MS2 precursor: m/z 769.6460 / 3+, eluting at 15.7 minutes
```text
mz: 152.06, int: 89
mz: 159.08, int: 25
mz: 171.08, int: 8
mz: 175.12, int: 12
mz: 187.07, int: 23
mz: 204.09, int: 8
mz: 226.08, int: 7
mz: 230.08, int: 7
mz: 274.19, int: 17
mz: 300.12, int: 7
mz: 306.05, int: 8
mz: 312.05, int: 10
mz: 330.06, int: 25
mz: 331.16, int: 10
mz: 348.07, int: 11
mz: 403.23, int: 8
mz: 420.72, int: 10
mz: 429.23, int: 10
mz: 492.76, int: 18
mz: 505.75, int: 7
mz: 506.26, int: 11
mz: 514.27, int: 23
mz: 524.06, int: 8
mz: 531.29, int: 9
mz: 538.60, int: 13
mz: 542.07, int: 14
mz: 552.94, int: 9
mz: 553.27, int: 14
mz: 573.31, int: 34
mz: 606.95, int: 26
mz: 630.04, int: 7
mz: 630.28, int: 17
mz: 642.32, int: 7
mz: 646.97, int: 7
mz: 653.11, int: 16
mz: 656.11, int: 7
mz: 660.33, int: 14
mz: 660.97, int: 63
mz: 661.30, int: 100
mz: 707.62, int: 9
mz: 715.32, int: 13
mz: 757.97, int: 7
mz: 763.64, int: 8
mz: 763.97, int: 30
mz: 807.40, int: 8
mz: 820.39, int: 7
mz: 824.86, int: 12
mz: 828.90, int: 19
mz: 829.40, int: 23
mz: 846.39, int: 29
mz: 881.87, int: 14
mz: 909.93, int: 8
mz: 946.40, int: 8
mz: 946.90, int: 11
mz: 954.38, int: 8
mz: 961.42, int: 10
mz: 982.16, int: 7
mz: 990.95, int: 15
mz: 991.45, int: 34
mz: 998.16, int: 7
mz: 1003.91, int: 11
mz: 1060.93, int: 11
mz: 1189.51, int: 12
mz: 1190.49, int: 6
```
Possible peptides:
#1 GENDENTDDKNNDGEEQEVR	secure, 99%
Formula: C87H135N29O45; Precursor error: -0.2 ppm; Explained intensity: 29%; Bonds covered: 13 of 19; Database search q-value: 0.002; Precursor neutral mass: 2305.916 Da; Order not shown by the fragments: G1-E2, T7-K10, G14-E15
Identified fragments: 175.12 is y1 | 274.19 is y2 | 403.23 is y3 | 531.29 is y4 | 660.33 is y5 | 846.39 is y7 | 961.42 is y8 | 1189.51 is y10 | 824.86 is y14++ | 881.87 is y15++ | 946.40 is y16++ | 1003.91 is y17++ | 1060.93 is y18++ | 707.62 is y18+++ | 187.07 is b2 | 514.27 is y4-NH3 | 642.32 is y5-H2O | 159.08 is a2 | 763.64 is parent-H2O+++ | 763.97 is parent-NH3+++ | 946.90 is y16++ iso1

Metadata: The proteins had been digested by trypsin. Fragmentation mode: HCD.